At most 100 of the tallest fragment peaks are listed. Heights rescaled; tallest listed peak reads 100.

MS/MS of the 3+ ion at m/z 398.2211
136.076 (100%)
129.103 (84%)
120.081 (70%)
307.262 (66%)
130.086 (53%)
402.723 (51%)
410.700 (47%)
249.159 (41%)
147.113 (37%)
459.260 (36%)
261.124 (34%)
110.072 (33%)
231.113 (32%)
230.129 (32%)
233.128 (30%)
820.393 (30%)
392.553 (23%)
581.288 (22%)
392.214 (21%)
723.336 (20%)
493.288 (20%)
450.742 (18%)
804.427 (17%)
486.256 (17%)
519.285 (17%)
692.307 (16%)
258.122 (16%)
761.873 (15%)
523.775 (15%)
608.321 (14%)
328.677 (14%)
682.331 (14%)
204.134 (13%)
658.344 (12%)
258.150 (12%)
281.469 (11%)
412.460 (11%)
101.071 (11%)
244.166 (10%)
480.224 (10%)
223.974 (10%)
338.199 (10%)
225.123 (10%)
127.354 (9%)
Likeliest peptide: QFIERPFAGK
Reliability: very strong, 99%
PTMs: none
Chemical formula: C56H85N15O14
Theoretical neutral mass: 1191.6400 Da
Explained intensity: 43%
Bonds covered: 6 of 9
Precursor neutral mass: 1191.641 Da
Order not shown by the fragments: Q1-F2, P6-A8
Ion assignments:
  147.113 y1 +K
  204.134 y2 +G
  519.285 y5 +PFA
  338.199 y6^2 +R
  804.427 y7 +E
  402.723 y7^2
  459.260 y8^2 +I
  523.775 b9^2
  129.103 y1-H2O
  130.086 y1-NH3
  258.150 y3-NH3
  258.122 b2-H2O
  328.677 b5-H2O^2
  450.742 b7-H2O^2
  486.256 b8-H2O^2
  101.071 a1
  392.214 parent-H2O^3
  120.081 Imm-F

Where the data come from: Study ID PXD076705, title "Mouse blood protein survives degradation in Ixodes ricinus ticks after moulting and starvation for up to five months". Organism(s): Ixodes ricinus. Experimental condition: material: whole tick protein extract (pooled ticks). The proteins underwent trypsin digestion. Run on Q Exactive HF, fragmented with HCD.